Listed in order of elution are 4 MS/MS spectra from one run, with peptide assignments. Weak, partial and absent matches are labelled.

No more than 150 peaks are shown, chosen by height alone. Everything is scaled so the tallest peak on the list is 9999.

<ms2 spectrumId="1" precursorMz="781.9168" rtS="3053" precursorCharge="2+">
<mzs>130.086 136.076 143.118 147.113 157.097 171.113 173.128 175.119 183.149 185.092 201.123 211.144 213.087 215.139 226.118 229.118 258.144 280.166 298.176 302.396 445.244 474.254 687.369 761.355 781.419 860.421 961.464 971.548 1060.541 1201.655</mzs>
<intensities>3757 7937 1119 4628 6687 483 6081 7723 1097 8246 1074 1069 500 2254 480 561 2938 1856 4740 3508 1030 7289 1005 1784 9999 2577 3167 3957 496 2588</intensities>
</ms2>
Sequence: SPLFM(ox)GKVVNPTQ(deam)K (probable)
Share of listed intensity explained: 51%; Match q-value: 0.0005; Protein's organism: Homo sapiens; Observed mass: 1561.819 Da
Fragment assignments: y1 147.11 | y4 474.25 | y6 687.37 | y9 971.55 | b2 185.09 | b3 298.18 | b4 445.24 | y1-NH3 130.09 | y2-H2O 258.14 | y11-CH4SO 1201.66 | b3-H2O 280.17 | a2 157.10 | internal-PL-CO 183.15 | internal-PL 211.14

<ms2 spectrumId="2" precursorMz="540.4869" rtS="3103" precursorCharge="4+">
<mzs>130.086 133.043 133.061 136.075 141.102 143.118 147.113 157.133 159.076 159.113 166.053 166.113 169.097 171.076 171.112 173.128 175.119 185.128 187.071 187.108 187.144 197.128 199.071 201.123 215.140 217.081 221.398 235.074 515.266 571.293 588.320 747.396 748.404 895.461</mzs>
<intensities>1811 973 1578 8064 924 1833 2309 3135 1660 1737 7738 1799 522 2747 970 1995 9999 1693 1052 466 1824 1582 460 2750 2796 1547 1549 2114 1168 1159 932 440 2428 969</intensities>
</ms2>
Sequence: N(deam)M(ox)DC(cam)YC(cam)RIPAC(cam)IAGERR (possible)
Observed mass: 2157.918 Da
Fragment assignments: y1 175.12 | y2(2+) 166.11 | y5 588.32 | y9(2+) 515.27 | y5-NH3 571.29 | b2-CH4SO 199.07 | a2 235.07 | immonium C(cam) 133.04 | immonium Y 136.08

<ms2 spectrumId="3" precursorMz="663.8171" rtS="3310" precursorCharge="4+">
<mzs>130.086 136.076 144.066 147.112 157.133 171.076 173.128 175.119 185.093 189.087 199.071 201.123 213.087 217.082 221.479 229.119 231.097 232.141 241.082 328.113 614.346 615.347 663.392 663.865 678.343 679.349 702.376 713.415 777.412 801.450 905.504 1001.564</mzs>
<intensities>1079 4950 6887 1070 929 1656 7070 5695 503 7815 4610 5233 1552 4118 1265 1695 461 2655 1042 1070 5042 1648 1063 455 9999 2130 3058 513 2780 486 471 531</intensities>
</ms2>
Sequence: DTEEEDFHVDQVTTVKVPM(ox)MKR with an M+2 precursor (unlikely); DTEEEDFHVDQVTTVKVPMM(ox)KR with an M+2 precursor (unlikely); DTEEEDFHVDQVTTVKVP(ox)MMKR with an M+2 precursor (unlikely)
These differ only in where the modification sits.
Observed mass: 2651.239 Da (M+2 peak)
Fragment assignments (best match): y1 175.12 | y5 678.34 | y6 777.41 | y7 905.50 | b2 217.08 | y5-CH4SO 614.35 | y6-CH4SO 713.42 | b2-H2O 199.07 | b3-H2O 328.11 | a2 189.09 | internal-VT-CO 173.13 | internal-VT 201.12 | internal-TE-H2O 213.09 | internal-TE 231.10 | y5-CH4SO+i 615.35 | y5+i 679.35

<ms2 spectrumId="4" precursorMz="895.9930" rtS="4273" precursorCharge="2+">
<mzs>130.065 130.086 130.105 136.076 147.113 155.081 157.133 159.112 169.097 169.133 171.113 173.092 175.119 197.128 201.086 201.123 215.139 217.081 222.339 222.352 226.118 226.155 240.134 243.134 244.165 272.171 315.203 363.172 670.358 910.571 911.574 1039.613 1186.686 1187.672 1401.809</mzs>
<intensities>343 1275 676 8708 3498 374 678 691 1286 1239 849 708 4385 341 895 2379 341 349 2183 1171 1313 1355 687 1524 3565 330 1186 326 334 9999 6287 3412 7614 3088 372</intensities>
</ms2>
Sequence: LEM(ox)SKFQ(deam)PTLLTLPR (confident)
Share of listed intensity explained: 47%; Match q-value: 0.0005; Protein's organism: Homo sapiens; Observed mass: 1789.971 Da
Fragment assignments: y1 175.12 | y2 272.17 | y8 910.57 | y9 1039.61 | y10 1186.69 | y12 1401.81 | b2 243.13 | a2 215.14 | internal-M(ox)SK 363.17 | y8+i 911.57

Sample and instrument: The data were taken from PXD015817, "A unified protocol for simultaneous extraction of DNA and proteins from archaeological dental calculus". organism=Homo sapiens. Sample details: material: archaeological dental calculus. The protease here was trypsin. Which instrument? Q Exactive.